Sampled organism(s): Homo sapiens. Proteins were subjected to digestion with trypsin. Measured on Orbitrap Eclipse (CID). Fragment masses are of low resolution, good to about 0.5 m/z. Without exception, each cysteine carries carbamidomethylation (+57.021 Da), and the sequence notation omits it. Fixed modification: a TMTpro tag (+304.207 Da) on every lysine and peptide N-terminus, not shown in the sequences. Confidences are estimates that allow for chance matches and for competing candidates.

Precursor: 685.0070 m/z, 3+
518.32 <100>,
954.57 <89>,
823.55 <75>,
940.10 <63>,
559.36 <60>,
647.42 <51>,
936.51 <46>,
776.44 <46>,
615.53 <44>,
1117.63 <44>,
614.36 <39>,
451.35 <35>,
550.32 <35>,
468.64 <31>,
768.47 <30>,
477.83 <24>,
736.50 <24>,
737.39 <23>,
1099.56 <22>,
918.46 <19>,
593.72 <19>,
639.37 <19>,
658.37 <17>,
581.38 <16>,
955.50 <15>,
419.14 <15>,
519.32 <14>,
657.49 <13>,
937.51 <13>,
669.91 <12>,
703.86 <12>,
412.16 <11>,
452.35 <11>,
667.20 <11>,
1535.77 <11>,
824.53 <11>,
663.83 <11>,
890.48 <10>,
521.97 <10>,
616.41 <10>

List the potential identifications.
YILEMYCEEPFVR (confidence 0.99)

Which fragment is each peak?
468.64 y7(2+) | 477.83 b5(2+) | 518.32 y4 | 519.32 y4 M+1 | 550.32 y8(2+) | 559.36 b6(2+) | 581.38 b2 | 615.53 y9(2+) | 639.37 b7(2+) | 647.42 y5 | 703.86 b8(2+) | 768.47 b9(2+) | 776.44 y6 | 823.55 b4 | 824.53 b4 M+1 | 890.48 b11(2+) | 918.46 y7-H2O | 936.51 y7 | 937.51 y7 M+1 | 940.10 b12(2+) | 954.57 b5 | 955.50 b5 M+1 | 1099.56 y8 | 1117.63 b6 | 1535.77 b9

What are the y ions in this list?
y4, y5, y6, y7, y8 and y9.